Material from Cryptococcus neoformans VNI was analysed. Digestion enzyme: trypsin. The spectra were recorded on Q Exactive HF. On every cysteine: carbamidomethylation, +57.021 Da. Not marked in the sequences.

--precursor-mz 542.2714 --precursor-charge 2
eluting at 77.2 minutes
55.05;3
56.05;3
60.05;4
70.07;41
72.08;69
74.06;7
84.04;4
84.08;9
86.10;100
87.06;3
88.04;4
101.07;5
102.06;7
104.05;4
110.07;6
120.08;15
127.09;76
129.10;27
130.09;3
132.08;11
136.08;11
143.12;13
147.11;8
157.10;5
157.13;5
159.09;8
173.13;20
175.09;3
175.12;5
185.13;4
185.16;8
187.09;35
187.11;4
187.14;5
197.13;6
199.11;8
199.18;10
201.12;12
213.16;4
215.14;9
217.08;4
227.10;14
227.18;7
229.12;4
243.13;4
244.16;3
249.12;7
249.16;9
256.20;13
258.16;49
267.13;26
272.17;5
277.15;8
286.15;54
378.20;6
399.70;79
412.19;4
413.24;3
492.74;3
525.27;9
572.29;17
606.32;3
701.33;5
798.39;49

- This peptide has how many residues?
  8 residues.

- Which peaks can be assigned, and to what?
  y1 = 175.12, y2 = 272.17, y4 = 572.29, y5 = 701.33, y6 = 798.39, y6++ = 399.70, y7++ = 492.74, b2 = 286.15, a2 = 258.16, Imm-P = 70.07, Imm-V = 72.08, Imm-E-H2O = 84.04, Imm-N = 87.06, Imm-E = 102.06, Imm-W = 159.09

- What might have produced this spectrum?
  VWPEWNPR
Assignment confidence: 99%

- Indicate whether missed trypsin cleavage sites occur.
  No.

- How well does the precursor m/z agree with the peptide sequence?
  m/z calculated: 542.2722. Resulting error: -1.4 ppm.

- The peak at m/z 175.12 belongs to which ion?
  You are looking at y1 at m/z 175.12, which corresponds to the last residue (R), charge 1+.